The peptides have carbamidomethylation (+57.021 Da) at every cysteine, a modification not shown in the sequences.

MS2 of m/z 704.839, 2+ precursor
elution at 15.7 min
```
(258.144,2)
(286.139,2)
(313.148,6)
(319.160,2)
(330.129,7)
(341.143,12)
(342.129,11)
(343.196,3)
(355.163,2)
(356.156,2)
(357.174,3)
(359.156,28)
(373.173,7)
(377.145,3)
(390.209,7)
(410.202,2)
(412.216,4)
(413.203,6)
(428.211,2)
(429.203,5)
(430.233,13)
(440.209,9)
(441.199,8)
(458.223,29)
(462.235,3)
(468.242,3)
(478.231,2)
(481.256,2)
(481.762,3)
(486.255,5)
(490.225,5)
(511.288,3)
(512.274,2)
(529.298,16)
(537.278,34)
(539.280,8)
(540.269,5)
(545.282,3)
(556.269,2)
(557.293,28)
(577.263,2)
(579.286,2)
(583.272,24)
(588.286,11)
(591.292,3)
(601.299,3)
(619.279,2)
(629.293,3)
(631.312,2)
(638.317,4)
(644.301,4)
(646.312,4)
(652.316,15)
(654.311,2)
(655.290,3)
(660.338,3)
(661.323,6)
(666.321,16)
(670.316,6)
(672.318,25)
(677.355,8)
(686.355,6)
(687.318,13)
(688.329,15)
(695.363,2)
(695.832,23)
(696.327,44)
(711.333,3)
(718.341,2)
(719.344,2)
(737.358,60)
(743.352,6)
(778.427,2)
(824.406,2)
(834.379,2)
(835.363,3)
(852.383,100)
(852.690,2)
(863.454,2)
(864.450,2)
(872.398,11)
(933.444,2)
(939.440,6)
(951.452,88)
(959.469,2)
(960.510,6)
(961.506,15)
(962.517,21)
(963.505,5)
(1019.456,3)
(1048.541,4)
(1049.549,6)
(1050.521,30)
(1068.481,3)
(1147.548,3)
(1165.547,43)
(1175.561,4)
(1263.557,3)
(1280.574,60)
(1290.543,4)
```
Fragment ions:
- 390.209: y3+
- 537.278: y4+
- 666.321: y5+
- 737.358: y6+
- 852.383: y7+
- 951.452: y8+
- 1050.521: y9+
- 1165.547: y10+
- 583.272: y10++
- 1280.574: y11+
- 359.156: b3+
- 458.223: b4+
- 557.293: b5+
- 672.318: b6+
- 743.352: b7+
- 872.398: b8+
- 1019.456: b9+
- 1175.561: b10+
- 588.286: b10++
- 652.316: b11++
- 719.344: y6-H2O+
- 834.379: y7-H2O+
- 835.363: y7-NH3+
- 933.444: y8-H2O+
- 1263.557: y11-NH3+
- 341.143: b3-H2O+
- 342.129: b3-NH3+
- 440.209: b4-H2O+
- 441.199: b4-NH3+
- 539.280: b5-H2O+
- 540.269: b5-NH3+
- 654.311: b6-H2O+
- 655.290: b6-NH3+
- 579.286: b10-H2O++
- 430.233: a4+
- 529.298: a5+
- 695.832: p-H2O++
- 696.327: p-NH3++
- 286.139: int. VDA
- 330.129: int. DDV
Suggested sequence: KDDVVDAEFRQS (99%)
Modifications: none; Molecular formula: C59H93N17O23; Calculated monoisotopic mass: 1407.6630 Da; Share of listed intensity explained: 75%; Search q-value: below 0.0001; From protein: Chaperone protein DnaK (dnaK, A0AAE6KSK2); Residues: 625-636; Organism: Myxococcus xanthus; Neutral mass: 1407.663 Da

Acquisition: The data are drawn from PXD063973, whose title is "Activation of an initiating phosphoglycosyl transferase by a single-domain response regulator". Biological source: Myxococcus xanthus DK 1622. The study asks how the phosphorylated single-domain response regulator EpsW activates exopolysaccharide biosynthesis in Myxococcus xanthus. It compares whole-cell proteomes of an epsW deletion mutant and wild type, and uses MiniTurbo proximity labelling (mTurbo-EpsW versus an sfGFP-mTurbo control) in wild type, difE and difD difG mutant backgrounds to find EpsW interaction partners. The sample: strain: DK1622 background; material: cells. The protease used was trypsin. Fragmentation by HCD; spectra measured on Orbitrap Exploris 480.